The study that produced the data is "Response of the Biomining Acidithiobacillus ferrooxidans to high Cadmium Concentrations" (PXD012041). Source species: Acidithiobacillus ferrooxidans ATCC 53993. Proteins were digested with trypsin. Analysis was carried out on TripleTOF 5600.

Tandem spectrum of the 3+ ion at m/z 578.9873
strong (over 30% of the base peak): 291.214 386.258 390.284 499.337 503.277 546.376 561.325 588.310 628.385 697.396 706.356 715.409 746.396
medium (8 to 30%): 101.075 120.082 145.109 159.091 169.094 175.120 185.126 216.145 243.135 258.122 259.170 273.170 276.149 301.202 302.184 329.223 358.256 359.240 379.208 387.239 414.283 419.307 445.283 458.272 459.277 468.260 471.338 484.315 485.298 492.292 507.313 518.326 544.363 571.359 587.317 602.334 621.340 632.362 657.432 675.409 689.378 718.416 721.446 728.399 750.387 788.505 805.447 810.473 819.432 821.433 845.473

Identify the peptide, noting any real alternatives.
(itraq4)-MINVSGVALGMIETR
Assignment confidence: very strong

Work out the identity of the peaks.
145.109: cleaved tag; 175.120: y1; 276.149: b1; 503.277: b3; 602.334: b4; 689.378: b5; 706.356: y6; 728.399: b6-H2O; 746.396: b6; 819.432: y7; 845.473: b7

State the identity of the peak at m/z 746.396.
Peak at m/z 746.396, assigned b6: the first 6 residues (MINVSG), charge 1+.

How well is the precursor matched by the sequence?
We calculate m/z 578.9836, so the error is +6.4 ppm.

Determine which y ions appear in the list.
y1, y6 and y7.

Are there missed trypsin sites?
Missed cleavages: none.